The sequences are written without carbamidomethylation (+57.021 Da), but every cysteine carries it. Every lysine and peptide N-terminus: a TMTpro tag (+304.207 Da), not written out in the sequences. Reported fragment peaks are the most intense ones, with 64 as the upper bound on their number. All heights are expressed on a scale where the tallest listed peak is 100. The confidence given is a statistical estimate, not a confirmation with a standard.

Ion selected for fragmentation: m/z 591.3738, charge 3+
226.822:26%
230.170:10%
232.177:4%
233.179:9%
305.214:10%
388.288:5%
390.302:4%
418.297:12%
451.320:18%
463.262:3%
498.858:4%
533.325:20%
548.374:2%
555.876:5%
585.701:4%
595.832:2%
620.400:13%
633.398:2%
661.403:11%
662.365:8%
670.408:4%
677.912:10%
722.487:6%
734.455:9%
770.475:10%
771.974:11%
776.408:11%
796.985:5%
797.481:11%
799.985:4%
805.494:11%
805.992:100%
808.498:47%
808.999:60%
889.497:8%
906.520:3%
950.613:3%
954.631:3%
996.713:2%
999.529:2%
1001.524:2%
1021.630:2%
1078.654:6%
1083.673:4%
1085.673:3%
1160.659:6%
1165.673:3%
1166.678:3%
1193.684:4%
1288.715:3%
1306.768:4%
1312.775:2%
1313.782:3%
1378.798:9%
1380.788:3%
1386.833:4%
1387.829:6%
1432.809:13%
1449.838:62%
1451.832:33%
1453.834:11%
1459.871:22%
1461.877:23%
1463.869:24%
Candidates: {"LDENLKK": "confident"}
Modified residues: only the fixed ones; Molecular formula: C61[13C]21H141N13[15N]6O22; Mass error: -1.7 ppm; Protein: Isocitrate dehydrogenase [NADP] (icdA, Q6MH39); Location: 399-405; Species: Bdellovibrio bacteriovorus; Stretches of unproven order: none
Labelled peaks:
451.320  y1+
996.713  y3+
498.858  y3++
555.876  y4++
620.400  y5++
677.912  y6++
418.297  b1+
533.325  b2+
662.365  b3+
776.408  b4+
889.497  b5+
661.403  b6++
390.302  a1+
585.701  precursor-NH3+++
305.214  intact tag

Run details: The sample derives from Bdellovibrio bacteriovorus HD100. Experimental condition: strain: HD100 and K-12 MG1655; material: cell pellet; genotype: wild type; medium: Ca/HEPES buffer. Peptides were generated by digestion with trypsin. The mass spectrometer used for acquisition was Orbitrap Fusion Lumos.